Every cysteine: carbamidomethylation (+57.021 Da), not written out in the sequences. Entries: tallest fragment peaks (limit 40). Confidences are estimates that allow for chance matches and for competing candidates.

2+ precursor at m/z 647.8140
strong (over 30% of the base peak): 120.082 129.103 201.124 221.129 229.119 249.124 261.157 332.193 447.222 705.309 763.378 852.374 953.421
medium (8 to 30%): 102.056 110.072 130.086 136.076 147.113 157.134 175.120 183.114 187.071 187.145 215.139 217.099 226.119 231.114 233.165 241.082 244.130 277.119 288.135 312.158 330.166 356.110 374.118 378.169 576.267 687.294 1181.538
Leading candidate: IDITFEEDANK
ID confidence: firm, 99%
Modifications: none
Monoisotopic mass: 1293.6089 Da
Mass error: +3.5 ppm
Measured neutral mass: 1293.613 Da
Residues whose order the peaks leave open: none
Matched peaks: {"imm(F)": 120.082, "b2": 229.119, "a2": 201.124, "y1-18": 129.103, "y8": 953.421, "y7": 852.374, "y6": 705.309, "int TF": 249.124, "y2": 261.157, "int TF-28": 221.129, "y4": 447.222, "y3": 332.193, "int FE": 277.119, "int EED-18": 356.110, "y1": 147.113, "y5": 576.267, "int DIT": 330.166, "int DIT-18": 312.158, "int IT-28": 187.145, "int TFE": 378.169, "y2-17": 244.130, "y1-17": 130.086, "y10": 1181.538, "int IT": 215.139, "y6-18": 687.294, "int EED": 374.118, "imm(E)": 102.056, "int DA": 187.071, "int TF-18": 231.114}

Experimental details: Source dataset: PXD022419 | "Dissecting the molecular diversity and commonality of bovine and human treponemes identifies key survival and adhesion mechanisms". The sample: material: cell pellet. Proteolysis was carried out with trypsin. MS instrument: Q Exactive.